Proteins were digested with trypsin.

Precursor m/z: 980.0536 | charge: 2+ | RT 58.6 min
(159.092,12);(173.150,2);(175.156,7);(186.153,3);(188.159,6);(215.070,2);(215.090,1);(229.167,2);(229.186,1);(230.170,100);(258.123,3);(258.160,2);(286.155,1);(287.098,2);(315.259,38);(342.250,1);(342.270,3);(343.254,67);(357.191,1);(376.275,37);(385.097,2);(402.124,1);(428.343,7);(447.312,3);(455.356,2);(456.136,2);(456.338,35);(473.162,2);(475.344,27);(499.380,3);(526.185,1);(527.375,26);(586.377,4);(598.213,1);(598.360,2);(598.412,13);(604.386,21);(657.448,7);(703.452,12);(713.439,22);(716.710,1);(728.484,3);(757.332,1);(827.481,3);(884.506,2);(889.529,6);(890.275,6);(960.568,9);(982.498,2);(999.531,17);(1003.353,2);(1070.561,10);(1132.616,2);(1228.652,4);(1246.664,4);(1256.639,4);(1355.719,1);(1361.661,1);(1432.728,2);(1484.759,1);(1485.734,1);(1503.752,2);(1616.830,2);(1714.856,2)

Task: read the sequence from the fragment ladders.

The 2+ precursor ion, m/z 980.0536, has neutral mass 1958.093 Da.

y series, reading in from the C-terminus, initial value water plus a proton (19.018):
y1 376.275: +357.257 = K(+229.16)
y2 475.344: +99.069 = V
y3 604.386: +129.042 = E
y4 703.452: +99.066 = V
y5 889.529: +186.077 = W
y6 960.568: +71.039 = A
y8 1132.616: +172.048 = a gap consistent with D + G
y9 1246.664: +114.048 = N
y? 1432.728: +186.064 = a gap consistent with W, or A + D, or E + G
y? 1503.752: +71.024 = A
y? 1616.830: +113.078 = L/I
What remains between the final y ion and the whole peptide (MH+)? 342.27 = L/I with the terminal +229.16

Here is the b series, read from the N-terminus and starting from a proton (1.007):
b1 343.254: +342.247 = L/I with the terminal +229.16
b2 456.338: +113.084 = L/I
b3 527.375: +71.037 = A
b4 598.412: +71.037 = A
b5 713.439: +115.027 = D
b6 827.481: +114.042 = N
b7 884.506: +57.025 = G
b8 999.531: +115.025 = D
b9 1070.561: +71.030 = A
b10 1256.639: +186.078 = W
b11 1355.719: +99.080 = V
b12 1484.759: +129.040 = E
Gap from the last b ion to MH+ - H2O: 456.33 = a gap consistent with K(+229.16) + V

[TMT6plex]-IIAADNGDAWVEVK[TMT6plex], calculated mass 1958.088 Da, is the peptide that was matched. The steps do not tell L from I, so the letters chosen there are not shown by the ladders.

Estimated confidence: confident, 99%
Peak labels: imm W 159.092; whole tag 230.170; int. AW 258.123; int. WV-CO 258.160; int. WV 286.155; int. DNG 287.098; a1 315.259; b1 343.254; int. AWV 357.191; y1 376.275; int. DNGD 402.124; a2 428.343; b2 456.338; y2 475.344; a3 499.380; b3 527.375; y3-H2O 586.377; b4 598.412; y3 604.386; y4 703.452; b5 713.439; b6 827.481; b7 884.506; y5 889.529; y6 960.568; b8-NH3 982.498; b8 999.531; b9 1070.561; y8 1132.616; y9-H2O 1228.652; y9 1246.664; b10 1256.639; b11 1355.719; y11 1432.728; b12 1484.759; y12 1503.752; y13 1616.830